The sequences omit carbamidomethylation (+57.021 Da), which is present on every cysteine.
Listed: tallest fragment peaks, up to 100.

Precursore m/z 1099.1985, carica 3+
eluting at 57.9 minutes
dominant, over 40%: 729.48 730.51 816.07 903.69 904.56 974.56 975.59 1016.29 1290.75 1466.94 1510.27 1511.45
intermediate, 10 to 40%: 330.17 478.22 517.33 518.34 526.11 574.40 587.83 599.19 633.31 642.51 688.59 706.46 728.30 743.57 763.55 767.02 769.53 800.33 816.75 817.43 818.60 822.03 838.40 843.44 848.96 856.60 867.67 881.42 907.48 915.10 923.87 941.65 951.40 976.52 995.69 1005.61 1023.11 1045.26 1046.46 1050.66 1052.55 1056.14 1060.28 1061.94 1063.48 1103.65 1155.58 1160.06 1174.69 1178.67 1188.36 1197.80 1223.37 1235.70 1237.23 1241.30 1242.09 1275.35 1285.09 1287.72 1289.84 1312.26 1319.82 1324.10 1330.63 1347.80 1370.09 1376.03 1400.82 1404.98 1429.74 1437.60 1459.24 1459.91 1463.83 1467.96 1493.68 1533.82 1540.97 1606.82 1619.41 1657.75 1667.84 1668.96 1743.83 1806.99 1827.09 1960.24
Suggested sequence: YLSPVVGGSQ[+0.9840]AQHLDNPELDAEASSPDLQTR, probability 35% or YLSPVVGGSQAQ[+0.9840]HLDNPELDAEASSPDLQTR, probability 25% or YLSPVVGGSQAQHLDN[+0.9840]PELDAEASSPDLQTR, probability 20%
Neutral mass: 3294.574 Da
Peak labels, assuming the first:
- y4, 517.33
- y6, 729.48
- y8, 903.69
- y9, 974.56
- y10, 1103.65
- y11, 1174.69
- y11^2, 587.83
- y12, 1289.84
- y24^2, 1290.75
- y28^2, 1466.94
- y29^2, 1510.27
- b16, 1667.84
- b20^2, 1061.94
- b20-H2O^2, 1052.55
- b25-H2O^2, 1275.35
- b23-H2O^2 or b12, 1188.36
- y6 M+1, 730.51
- y8 M+1, 904.56
- b16 M+1, 1668.96

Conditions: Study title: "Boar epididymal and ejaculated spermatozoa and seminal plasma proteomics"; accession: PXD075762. In terms of species, the sample is from Sus scrofa domesticus. The sample: strain: Pietrain; material: ejaculated spermatozoa; health: mature fertile; fraction: gel band 16; extract: SDS extraction, SDS-PAGE in-gel tryptic digest. enzyme=trypsin. Acquisition details: instrument LTQ Orbitrap Velos, fragmentation CID. Fragment m/z values are accurate only to about 0.5.